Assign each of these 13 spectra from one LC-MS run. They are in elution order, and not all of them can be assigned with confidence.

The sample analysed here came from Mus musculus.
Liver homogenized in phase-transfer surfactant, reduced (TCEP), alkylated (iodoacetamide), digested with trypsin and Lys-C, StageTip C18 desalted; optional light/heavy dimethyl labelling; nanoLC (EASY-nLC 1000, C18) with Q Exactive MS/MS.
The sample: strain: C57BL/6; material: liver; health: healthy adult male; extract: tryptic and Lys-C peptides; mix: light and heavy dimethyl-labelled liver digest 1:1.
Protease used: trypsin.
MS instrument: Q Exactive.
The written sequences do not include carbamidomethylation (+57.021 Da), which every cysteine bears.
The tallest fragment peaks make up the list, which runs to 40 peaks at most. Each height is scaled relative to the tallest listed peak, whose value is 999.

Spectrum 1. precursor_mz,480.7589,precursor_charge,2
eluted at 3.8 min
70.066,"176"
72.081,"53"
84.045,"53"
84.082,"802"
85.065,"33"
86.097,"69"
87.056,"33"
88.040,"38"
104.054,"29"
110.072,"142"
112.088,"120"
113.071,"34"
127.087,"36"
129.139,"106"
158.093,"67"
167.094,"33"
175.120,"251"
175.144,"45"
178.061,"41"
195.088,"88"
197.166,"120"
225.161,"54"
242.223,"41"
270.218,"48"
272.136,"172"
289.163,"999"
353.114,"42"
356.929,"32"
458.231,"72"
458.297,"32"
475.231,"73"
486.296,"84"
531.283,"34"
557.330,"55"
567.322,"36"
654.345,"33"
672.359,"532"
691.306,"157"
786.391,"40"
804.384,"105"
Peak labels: 175.120: y1; 289.163: y2; 475.231: y4; 691.306: y6; 804.384: y7; 270.218: b2; 486.296: b4; 557.330: b5; 672.359: b6; 786.391: b7; 158.093: y1-NH3; 272.136: y2-NH3; 654.345: b6-H2O; 129.139: a1; 242.223: a2; 458.297: a4; 84.045: Imm-E-H2O; 84.082: Imm-K-NH3; 86.097: Imm-L/I; 87.056: Imm-N; 88.040: Imm-D; 112.088: Imm-R-NH3
Rank 1: [Dimethyl]-KLSEADNR
Conf.: probable
Lower-ranked matches: n/a

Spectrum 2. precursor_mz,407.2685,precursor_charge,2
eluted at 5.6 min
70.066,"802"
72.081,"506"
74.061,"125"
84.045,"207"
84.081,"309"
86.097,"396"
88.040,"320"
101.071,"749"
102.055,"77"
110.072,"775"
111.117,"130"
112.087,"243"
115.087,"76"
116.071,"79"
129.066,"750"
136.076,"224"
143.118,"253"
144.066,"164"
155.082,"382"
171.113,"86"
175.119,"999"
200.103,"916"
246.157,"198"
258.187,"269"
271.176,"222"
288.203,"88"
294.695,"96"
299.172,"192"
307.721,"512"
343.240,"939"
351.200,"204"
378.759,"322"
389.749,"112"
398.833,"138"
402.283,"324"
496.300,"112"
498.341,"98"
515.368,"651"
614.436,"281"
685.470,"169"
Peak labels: 175.119: y1; 246.157: y2; 402.283: y3; 515.368: y4; 258.187: y4²⁺; 614.436: y5; 307.721: y5²⁺; 685.470: y6; 343.240: y6²⁺; 378.759: y7²⁺; 129.066: b2; 200.103: b3; 299.172: b4; 498.341: y4-NH3; 101.071: a2; 271.176: a4; 143.118: AV-CO internal; 171.113: AV internal; 72.081: Imm-V; 86.097: Imm-L/I; 112.087: Imm-R-NH3
Rank 1: GAAVIK[Dimethyl]AR
Conf.: probable
Lower-ranked matches: n/a

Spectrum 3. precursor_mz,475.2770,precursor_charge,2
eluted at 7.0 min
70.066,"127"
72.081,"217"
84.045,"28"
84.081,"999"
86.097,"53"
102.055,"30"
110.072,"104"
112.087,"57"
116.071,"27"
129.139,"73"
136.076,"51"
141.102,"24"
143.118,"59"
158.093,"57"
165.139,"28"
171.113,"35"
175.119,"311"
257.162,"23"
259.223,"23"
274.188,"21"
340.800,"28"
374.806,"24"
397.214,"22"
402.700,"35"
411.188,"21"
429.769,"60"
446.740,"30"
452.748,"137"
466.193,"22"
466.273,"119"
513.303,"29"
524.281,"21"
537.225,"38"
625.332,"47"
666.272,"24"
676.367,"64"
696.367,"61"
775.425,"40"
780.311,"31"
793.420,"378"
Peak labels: 175.119: y1; 274.188: y2; 524.281: y4; 625.332: y5; 696.367: y6; 793.420: y7; 397.214: y7²⁺; 513.303: b5; 676.367: b6; 158.093: y1-NH3; 257.162: y2-NH3; 129.139: a1; 466.273: precursor-H2O²⁺; 70.066: Imm-P; 72.081: Imm-V; 84.081: Imm-K-NH3; 112.087: Imm-R-NH3; 136.076: Imm-Y
Rank 1: [Dimethyl]-KPATSYVR
Conf.: possible
Lower-ranked matches: K[Dimethyl]PATSYVR - unlikely
The peaks do not settle the modification site.

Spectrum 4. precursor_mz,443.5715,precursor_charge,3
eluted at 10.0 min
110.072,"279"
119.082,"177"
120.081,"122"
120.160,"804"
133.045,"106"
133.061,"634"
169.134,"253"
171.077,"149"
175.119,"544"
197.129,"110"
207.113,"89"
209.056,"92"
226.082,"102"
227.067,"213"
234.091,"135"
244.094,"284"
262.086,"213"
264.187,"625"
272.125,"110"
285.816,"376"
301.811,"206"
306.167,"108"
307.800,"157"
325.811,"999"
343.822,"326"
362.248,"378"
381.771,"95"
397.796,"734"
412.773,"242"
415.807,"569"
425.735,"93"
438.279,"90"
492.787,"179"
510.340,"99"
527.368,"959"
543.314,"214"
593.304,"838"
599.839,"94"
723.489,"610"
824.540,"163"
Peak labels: 175.119: y1; 527.368: y4; 264.187: y4²⁺; 723.489: y6; 362.248: y6²⁺; 824.540: y7; 412.773: y7²⁺; 492.787: y8²⁺; 543.314: y9²⁺; 244.094: b2; 510.340: y4-NH3; 226.082: b2-H2O; 227.067: b2-NH3; 133.045: Imm-C(cam)
Rank 1: DQTCTPVPVK[Dimethyl]R
Conf.: probable
Lower-ranked matches: n/a

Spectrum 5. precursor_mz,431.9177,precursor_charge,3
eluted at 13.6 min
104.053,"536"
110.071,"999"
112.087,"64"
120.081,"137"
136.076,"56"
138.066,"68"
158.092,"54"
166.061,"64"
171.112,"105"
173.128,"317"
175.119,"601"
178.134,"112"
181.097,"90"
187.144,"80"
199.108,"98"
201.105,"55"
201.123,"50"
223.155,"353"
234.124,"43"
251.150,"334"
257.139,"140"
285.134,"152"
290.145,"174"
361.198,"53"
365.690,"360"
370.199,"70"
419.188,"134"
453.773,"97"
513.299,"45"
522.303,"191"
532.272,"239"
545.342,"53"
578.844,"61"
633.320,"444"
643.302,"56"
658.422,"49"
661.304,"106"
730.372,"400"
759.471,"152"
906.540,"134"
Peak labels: 175.119: y1; 290.145: y2; 545.342: y4; 658.422: y5; 759.471: y6; 906.540: y7; 453.773: y7²⁺; 522.303: y8²⁺; 578.844: y9²⁺; 251.150: b2; 158.092: y1-NH3; 513.299: y8-H2O²⁺; 370.199: b3-H2O; 223.155: a2; 257.139: HF-CO internal; 285.134: HF internal; 110.071: Imm-H; 112.087: Imm-R-NH3; 120.081: Imm-F
Rank 1: HLHFTLVK[Dimethyl]DR
Conf.: probable
Lower-ranked matches: n/a

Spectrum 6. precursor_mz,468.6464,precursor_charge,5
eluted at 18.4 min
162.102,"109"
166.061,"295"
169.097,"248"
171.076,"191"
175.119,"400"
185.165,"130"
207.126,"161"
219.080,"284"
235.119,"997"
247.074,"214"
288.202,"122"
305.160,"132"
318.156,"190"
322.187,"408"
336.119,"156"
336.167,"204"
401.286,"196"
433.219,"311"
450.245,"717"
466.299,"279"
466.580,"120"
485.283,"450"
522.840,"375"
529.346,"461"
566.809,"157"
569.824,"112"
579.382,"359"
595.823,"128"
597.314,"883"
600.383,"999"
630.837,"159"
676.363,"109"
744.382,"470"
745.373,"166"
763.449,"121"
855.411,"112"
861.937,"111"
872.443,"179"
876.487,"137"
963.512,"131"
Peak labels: 175.119: y1; 322.187: y2; 450.245: y3; 597.314: y4; 744.382: y5; 872.443: y6; 861.937: y13²⁺; 336.167: b3; 433.219: b4; 305.160: y2-NH3; 855.411: y6-NH3; 318.156: b3-H2O
Rank 1: TPHPALTEAK[Dimethyl]HQQQFFQFR
Conf.: likely
Lower-ranked matches: n/a

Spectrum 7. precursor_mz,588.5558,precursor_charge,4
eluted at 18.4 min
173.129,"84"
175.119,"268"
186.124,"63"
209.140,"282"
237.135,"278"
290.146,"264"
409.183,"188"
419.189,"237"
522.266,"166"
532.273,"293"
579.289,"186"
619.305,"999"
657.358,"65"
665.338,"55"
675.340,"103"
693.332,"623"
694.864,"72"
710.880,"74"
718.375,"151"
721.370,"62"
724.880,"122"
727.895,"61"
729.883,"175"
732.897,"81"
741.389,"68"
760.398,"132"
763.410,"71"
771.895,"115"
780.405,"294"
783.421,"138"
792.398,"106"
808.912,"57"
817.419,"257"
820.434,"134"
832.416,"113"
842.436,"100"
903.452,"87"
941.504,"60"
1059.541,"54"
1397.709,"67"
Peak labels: 175.119: y1; 290.146: y2; 419.189: y3; 532.273: y4; 619.305: y5; 718.375: y6; 832.416: y7; 903.452: y8; 1059.541: y10; 729.883: y14²⁺; 780.405: y15²⁺; 237.135: b2; 409.183: b4; 522.266: b5; 579.289: b6; 693.332: b7; 792.398: b8; 675.340: b14²⁺; 724.880: b15²⁺; 760.398: b16²⁺; 817.419: b17²⁺; 721.370: y14-NH3²⁺; 771.895: y15-NH3²⁺; 808.912: b17-NH3²⁺; 209.140: a2; 665.338: a7
Rank 1: HVGDLGNVTAGK[Dimethyl]DGVANVSIEDR
Conf.: probable
Lower-ranked matches: n/a

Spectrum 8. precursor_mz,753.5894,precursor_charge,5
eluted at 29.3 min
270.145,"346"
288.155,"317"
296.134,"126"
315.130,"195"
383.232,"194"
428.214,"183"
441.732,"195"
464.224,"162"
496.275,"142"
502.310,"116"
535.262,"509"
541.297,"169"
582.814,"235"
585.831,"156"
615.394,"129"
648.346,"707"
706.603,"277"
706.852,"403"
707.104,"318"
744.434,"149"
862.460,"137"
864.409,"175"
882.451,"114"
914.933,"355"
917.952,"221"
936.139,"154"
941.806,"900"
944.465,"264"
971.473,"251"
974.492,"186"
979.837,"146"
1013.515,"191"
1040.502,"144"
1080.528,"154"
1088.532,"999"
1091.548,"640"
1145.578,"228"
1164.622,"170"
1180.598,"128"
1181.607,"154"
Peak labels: 502.310: y4; 615.394: y5; 744.434: y6; 1164.622: y9; 582.814: y9²⁺; 864.409: y14²⁺; 914.933: y15²⁺; 971.473: y16²⁺; 1088.532: y18²⁺; 1180.598: y20²⁺; 941.806: y25³⁺; 428.214: b4; 541.297: b5; 270.145: SVT-H2O internal; 288.155: SVT internal; 296.134: ASH internal; 315.130: AEN internal; 383.232: TLPA internal; 464.224: PAASH internal; 535.262: PAASHA internal
Rank 1: LAENLSVTLPAASHAIPHLTTSEMDFCIELGNK[Dimethyl]R
Conf.: possible
Lower-ranked matches: n/a

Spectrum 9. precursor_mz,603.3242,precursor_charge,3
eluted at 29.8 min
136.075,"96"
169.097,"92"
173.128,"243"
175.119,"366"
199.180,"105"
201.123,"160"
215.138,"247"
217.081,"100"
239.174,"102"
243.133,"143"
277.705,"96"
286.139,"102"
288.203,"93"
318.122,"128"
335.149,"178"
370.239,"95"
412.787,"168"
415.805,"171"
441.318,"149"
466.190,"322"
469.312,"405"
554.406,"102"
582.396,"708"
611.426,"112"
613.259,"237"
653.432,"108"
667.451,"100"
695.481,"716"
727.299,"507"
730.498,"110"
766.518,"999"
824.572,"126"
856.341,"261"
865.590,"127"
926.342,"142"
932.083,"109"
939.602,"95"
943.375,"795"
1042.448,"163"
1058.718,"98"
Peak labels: 175.119: y1; 335.149: y2; 466.190: y3; 613.259: y4; 727.299: y5; 856.341: y6; 943.375: y7; 1042.448: y8; 469.312: b4; 582.396: b5; 695.481: b6; 766.518: b7; 865.590: b8; 318.122: y2-NH3; 926.342: y7-NH3; 239.174: b2-NH3; 441.318: a4; 554.406: a5; 217.081: SE internal
Rank 1: VK[Dimethyl]NVLLAVSENFMCR
Conf.: probable
Lower-ranked matches: n/a

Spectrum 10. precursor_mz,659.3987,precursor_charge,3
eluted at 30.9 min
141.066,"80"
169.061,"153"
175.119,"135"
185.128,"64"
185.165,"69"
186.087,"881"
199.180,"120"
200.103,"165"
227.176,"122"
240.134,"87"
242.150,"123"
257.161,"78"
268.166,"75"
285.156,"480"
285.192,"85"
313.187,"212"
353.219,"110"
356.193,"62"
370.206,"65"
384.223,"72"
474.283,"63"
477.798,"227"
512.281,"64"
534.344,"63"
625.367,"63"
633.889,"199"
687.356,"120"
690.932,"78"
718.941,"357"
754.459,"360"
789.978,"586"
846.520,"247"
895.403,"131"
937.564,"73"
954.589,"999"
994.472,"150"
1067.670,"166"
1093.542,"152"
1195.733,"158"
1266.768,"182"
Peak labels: 175.119: y1; 474.283: y3; 954.589: y7; 477.798: y7²⁺; 1067.670: y8; 534.344: y8²⁺; 1195.733: y9; 1266.768: y10; 633.889: y10²⁺; 718.941: y12²⁺; 754.459: y13²⁺; 789.978: y14²⁺; 846.520: y15²⁺; 186.087: b2; 285.156: b3; 937.564: y7-NH3; 169.061: b2-NH3; 257.161: a3; 185.128: IA internal; 200.103: AQ internal; 242.150: QI internal; 285.192: QK[Dimethyl] internal; 313.187: LAQ internal; 370.206: GLAQ internal
Rank 1: ANVIAAGLAQIPQK[Dimethyl]VLWR
Conf.: probable
Lower-ranked matches: n/a

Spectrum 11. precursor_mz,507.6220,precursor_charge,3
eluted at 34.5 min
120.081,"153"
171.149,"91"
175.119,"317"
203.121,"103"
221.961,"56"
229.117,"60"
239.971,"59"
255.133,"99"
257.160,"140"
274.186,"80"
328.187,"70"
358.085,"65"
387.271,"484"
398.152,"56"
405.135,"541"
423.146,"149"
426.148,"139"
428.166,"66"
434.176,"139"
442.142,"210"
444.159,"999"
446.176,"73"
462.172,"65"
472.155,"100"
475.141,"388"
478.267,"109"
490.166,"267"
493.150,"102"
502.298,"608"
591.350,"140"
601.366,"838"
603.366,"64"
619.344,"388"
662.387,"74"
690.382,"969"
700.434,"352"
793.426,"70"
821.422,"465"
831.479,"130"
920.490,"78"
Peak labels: 175.119: y1; 274.186: y2; 387.271: y3; 502.298: y4; 601.366: y5; 700.434: y6; 831.479: y7; 619.344: b5; 690.382: b6; 821.422: b7; 920.490: b8; 257.160: y2-NH3; 255.133: b2-NH3; 591.350: a5; 662.387: a6; 793.426: a7; 229.117: DI internal; 328.187: VDI internal; 120.081: Imm-F
Rank 1: DK[Dimethyl]SFLAMVVDIVR
Conf.: probable
Lower-ranked matches: n/a

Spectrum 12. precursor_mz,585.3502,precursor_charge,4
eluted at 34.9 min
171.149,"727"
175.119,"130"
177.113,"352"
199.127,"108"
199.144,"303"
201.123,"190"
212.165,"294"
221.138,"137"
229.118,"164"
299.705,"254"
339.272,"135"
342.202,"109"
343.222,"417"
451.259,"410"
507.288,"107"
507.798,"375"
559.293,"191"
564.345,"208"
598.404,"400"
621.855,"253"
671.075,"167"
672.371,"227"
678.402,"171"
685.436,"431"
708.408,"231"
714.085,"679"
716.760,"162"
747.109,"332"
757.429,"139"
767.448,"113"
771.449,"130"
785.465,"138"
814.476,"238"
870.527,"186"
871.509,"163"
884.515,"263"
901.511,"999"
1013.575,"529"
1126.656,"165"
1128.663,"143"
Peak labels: 175.119: y1; 598.404: y5; 299.705: y5²⁺; 685.436: y6; 343.222: y6²⁺; 814.476: y7; 901.511: y8; 451.259: y8²⁺; 507.798: y9²⁺; 564.345: y10²⁺; 621.855: y11²⁺; 678.402: y12²⁺; 671.075: y17³⁺; 714.085: y18³⁺; 747.109: y19³⁺; 199.144: b2; 757.429: b6; 171.149: a2; 201.123: IS internal; 229.118: VE internal; 342.202: ILD internal; 559.293: ECIK[Dimethyl] internal
Rank 1: VVECIK[Dimethyl]IILDLISESPIK[Dimethyl]GR
Conf.: probable
Lower-ranked matches: n/a

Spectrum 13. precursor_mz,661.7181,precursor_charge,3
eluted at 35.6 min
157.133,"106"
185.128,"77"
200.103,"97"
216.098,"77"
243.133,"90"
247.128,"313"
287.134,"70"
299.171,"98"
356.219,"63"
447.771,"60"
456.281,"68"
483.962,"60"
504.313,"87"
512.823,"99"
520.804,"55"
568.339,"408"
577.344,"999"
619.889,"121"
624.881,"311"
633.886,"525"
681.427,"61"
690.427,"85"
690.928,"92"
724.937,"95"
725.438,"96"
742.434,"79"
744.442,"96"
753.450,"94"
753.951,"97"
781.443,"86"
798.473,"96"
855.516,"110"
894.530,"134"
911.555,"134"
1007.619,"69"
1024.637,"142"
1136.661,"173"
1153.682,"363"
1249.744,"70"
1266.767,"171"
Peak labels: 247.128: y2; 200.103: b2; 299.171: b3; 798.473: b7; 911.555: b8; 456.281: b8²⁺; 1024.637: b9; 512.823: b9²⁺; 1153.682: b10; 577.344: b10²⁺; 1266.767: b11; 633.886: b11²⁺; 690.427: b12²⁺; 781.443: b7-NH3; 894.530: b8-NH3; 447.771: b8-NH3²⁺; 1007.619: b9-NH3; 504.313: b9-NH3²⁺; 1136.661: b10-NH3; 568.339: b10-H2O²⁺; 1249.744: b11-NH3; 624.881: b11-H2O²⁺; 681.427: b12-H2O²⁺; 724.937: b13-H2O²⁺; 753.450: b14-H2O²⁺; 157.133: AL-CO internal; 185.128: AL internal; 216.098: SGA internal; 243.133: EL internal; 287.134: SGAA internal; 356.219: ELI internal; 690.928: b12²⁺ 13C; 725.438: b13-H2O²⁺ 13C; 753.951: b14-H2O²⁺ 13C
Rank 1: QAVITK[Dimethyl]ELIEIISGAAALD
Conf.: probable
Lower-ranked matches: n/a